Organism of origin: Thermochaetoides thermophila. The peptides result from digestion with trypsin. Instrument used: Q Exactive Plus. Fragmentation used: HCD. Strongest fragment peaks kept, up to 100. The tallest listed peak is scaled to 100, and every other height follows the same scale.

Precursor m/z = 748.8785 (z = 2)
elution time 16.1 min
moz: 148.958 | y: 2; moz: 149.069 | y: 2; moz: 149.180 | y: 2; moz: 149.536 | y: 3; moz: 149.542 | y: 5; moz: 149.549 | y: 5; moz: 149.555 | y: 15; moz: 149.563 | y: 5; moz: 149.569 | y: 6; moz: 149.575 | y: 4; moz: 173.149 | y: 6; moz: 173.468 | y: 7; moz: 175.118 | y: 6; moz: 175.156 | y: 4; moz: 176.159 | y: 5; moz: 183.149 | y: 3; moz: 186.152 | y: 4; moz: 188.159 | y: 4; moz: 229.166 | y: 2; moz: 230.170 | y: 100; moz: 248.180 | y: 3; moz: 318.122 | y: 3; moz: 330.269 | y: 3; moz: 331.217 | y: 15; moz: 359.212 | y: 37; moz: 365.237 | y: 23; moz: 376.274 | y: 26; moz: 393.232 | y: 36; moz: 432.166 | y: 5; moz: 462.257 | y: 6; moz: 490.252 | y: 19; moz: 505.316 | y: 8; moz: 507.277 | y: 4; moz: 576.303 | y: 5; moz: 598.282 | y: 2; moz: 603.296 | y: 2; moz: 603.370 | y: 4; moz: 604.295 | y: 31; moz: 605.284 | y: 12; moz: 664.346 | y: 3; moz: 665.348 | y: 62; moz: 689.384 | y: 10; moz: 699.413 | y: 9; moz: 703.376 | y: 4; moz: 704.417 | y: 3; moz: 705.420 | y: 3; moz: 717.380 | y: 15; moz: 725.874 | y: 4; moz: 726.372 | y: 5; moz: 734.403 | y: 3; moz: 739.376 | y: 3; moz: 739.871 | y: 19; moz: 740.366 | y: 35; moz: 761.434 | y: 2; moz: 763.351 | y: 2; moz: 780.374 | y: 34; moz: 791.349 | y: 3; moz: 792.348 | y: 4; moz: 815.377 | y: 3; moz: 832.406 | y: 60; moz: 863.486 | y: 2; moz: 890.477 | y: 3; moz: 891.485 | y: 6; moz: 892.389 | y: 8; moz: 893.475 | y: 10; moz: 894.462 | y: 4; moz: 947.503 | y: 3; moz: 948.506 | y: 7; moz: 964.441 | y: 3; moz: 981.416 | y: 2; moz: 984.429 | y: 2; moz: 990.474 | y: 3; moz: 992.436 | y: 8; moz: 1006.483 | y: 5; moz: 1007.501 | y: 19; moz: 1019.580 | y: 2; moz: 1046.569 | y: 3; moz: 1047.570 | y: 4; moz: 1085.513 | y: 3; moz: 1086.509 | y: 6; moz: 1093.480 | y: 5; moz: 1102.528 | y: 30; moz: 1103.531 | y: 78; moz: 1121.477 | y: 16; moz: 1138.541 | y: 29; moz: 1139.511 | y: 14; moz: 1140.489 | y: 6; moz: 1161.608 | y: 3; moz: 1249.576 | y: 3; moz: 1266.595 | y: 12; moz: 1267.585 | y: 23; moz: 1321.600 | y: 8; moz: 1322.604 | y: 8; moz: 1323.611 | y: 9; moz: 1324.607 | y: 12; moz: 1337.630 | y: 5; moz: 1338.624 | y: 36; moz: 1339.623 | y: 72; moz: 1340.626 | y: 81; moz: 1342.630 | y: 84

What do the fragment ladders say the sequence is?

Precursor neutral mass is 1495.742 Da (m/z 748.8785, charge state 2+).

We read the y series from the C-terminus, starting from water plus a proton (19.018):
y1 376.274: +357.256 = K(+229.16)
y2 505.316: +129.042 = E
y3 665.348: +160.032 = C(+57.02)
y4 780.374: +115.026 = D
y6 1007.501: +227.127 = a gap, perhaps A + R, or L/I + N, or Q + V
y7 1138.541: +131.040 = M
Step from the final y ion to the whole peptide (MH+): 358.21 = E with the terminal +229.16

b series | from N-terminus | start H+ (1.007):
b1 359.212: +358.205 = E with the terminal +229.16
b2 490.252: +131.040 = M
b3 604.295: +114.043 = N
b4 717.380: +113.085 = L/I
b5 832.406: +115.026 = D
b6 992.436: +160.030 = C(+57.02)
b7 1121.477: +129.041 = E
Difference between MH+ less water and the last b ion: 357.26 = K(+229.16)

Sequence matched: [+229.1629]-EMNIDC[+57.0215]EK[+229.1629] (theoretical mass 1495.742 Da). Caveat: nothing in these steps tells L from I.

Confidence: secure
Explained peaks:
m/z 230.170: cleaved tag
m/z 665.348: y3
m/z 832.406: b5
m/z 359.212: b1
m/z 740.366: parent-NH3^2
m/z 780.374: y4
m/z 604.295: b3
m/z 1138.541: y7
m/z 376.274: y1
m/z 1007.501: y6
m/z 490.252: b2
m/z 739.871: parent-H2O^2
m/z 1121.477: b7
m/z 717.380: b4
m/z 331.217: a1
m/z 689.384: a4
m/z 505.316: y2
m/z 992.436: b6
m/z 462.257: a2
m/z 1093.480: a7
m/z 576.303: a3
m/z 964.441: a6
m/z 815.377: b5-NH3
m/z 990.474: y6-NH3
m/z 763.351: y4-NH3